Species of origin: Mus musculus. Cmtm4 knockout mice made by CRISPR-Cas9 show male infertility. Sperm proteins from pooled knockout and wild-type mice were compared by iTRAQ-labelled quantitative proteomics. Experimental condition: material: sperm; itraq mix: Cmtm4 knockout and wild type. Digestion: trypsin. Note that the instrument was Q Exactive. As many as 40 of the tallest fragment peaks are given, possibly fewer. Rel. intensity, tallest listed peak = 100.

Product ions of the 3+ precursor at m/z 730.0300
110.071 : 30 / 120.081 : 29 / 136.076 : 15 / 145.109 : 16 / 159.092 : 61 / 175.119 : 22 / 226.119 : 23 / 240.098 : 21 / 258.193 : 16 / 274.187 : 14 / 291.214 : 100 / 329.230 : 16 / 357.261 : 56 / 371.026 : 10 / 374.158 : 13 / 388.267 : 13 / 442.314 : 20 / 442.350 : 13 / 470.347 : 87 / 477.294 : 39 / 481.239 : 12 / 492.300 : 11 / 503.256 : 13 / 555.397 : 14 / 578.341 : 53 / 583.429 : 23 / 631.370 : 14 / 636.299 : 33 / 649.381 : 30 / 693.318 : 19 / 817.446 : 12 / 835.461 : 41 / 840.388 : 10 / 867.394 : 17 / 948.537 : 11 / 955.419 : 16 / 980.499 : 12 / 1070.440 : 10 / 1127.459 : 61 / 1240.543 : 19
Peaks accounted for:
F immonium: 120.081
tag ion: 145.109
W immonium: 159.092
y1-NH3: 274.187
y1: 291.214
y2: 477.294
b4-H2O: 503.256
y3: 578.341
y4-H2O: 631.370
b5: 636.299
y4: 649.381
b6: 693.318
y5-H2O: 817.446
y5: 835.461
b7: 840.388
y6: 948.537
b8: 955.419
b9: 1070.440
b10: 1127.459
b11: 1240.543
Putative IDs:
  (itraq4)-SSTTN(deam)GFDDGIIWATWK(itraq4) [98%]
Precursor mass error: -2.1 ppm | Matched intensity: 58% | Backbone bonds with an ion: 12 of 16 | From protein: Fibrinogen gamma chain (Fgg, Q8VCM7) | Residues: 382-398 | Taxon: Mus musculus | Precursor neutral mass: 2187.068 Da | Stretches of unproven order: S1-N5